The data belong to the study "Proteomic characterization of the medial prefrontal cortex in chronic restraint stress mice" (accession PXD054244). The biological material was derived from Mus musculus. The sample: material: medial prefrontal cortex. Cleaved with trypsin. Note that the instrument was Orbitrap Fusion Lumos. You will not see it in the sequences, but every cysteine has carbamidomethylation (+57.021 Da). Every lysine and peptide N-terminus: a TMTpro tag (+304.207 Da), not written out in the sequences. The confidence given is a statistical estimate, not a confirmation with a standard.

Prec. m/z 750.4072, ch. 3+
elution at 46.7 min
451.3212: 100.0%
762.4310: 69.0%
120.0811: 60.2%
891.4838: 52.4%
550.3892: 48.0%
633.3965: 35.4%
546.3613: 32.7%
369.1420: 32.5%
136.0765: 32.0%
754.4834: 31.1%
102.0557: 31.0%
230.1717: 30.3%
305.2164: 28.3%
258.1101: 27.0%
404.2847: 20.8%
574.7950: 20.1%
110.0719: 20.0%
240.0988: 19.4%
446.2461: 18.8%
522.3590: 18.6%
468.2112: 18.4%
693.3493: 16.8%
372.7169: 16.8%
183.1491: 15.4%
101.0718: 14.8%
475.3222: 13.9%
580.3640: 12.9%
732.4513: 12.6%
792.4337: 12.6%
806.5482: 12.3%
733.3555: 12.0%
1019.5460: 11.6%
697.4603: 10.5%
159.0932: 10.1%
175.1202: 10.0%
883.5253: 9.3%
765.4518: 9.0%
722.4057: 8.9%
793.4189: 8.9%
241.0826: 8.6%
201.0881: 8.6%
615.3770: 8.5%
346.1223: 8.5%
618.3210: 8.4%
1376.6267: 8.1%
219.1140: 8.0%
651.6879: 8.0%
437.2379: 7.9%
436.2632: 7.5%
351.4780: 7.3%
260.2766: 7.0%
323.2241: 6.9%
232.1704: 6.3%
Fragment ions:
mz,ion
451.3212,y1 +K
550.3892,y2 +V
697.4603,y3 +F
754.4834,y4 +G
883.5253,y5 +E
404.2847,b1 +V
475.3222,b2 +A
546.3613,b3 +A
633.3965,b4 +S
762.4310,b5 +E
891.4838,b6 +E
1019.5460,b7 +Q
615.3770,b4-H2O
201.0881,internal-AE
219.1140,internal-FA
240.0988,internal-EQ-H2O
258.1101,internal-EQ
101.0718,imm. Q
102.0557,imm. E
120.0811,imm. F
305.2164,whole tag
Candidate sequences:
- VAASEEQEFAEGFVK	near certain, 99%
Modified residues: only the fixed ones; Chemical formula: C89[13C]14H159N19[15N]4O32; Theoretical neutral mass: 2248.1873 Da; Error: +5.6 ppm; Bonds covered: 12 of 14; Protein: Transcription factor JunD (Jund, P15066); Residues: 128-142; Neutral mass: 2248.200 Da